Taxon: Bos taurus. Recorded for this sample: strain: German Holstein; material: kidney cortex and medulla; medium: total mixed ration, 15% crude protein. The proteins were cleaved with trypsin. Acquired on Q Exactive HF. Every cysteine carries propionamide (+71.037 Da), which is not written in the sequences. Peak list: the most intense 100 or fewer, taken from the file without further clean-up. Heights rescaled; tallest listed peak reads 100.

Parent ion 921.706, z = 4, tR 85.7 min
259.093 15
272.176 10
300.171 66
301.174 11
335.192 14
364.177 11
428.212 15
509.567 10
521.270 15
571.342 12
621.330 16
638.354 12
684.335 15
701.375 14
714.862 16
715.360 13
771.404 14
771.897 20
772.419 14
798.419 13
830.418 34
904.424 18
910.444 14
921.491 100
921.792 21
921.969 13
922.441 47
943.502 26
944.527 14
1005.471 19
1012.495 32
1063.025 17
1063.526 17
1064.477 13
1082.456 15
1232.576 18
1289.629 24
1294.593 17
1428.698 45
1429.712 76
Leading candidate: VVDNPIYLSDMGAALTGAESHELQ[Deamidated]EVLEETNIPK
Match confidence: uncertain
Marked peaks:
428.21	b4
621.33	b6-NH3
638.35	b6
701.38	y6
771.90	y13 2+
830.42	y7
943.50	y8
1012.50	y18 2+
1063.03	y19 2+
1063.53	y19 2+ isotope
1428.70	b14-H2O
1429.71	b14-H2O isotope